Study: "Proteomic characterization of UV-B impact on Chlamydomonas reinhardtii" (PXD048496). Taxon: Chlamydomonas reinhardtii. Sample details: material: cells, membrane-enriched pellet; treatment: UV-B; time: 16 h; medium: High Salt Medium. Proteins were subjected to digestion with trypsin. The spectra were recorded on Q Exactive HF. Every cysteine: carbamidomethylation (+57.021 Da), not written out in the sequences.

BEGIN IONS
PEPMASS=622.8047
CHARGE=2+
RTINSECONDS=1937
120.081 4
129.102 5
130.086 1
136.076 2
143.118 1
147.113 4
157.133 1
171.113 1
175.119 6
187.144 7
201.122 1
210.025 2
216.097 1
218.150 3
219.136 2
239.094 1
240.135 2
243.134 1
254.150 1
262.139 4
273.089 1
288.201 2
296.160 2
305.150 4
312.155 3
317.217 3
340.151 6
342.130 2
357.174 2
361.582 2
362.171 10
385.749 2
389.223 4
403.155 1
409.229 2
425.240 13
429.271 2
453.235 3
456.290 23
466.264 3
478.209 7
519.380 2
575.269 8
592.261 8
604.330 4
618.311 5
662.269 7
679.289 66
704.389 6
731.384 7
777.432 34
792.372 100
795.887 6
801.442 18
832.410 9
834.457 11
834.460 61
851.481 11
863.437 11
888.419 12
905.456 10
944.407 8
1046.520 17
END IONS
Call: [Gln->pyro-Glu]-QDLIISNSEDK [99%]
Precursor error: +1.3 ppm
Bonds covered: 7 of 10
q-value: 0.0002
Fragment matches: 792.372 y7; 679.289 y6; 425.240 a4; 905.456 y8; 592.261 y5; 478.209 y4; 340.151 b3; 129.102 y1-H2O; 262.139 y2; 147.113 y1; 453.235 b4; 312.155 a3; 130.086 y1-NH3; 201.122 int(IS)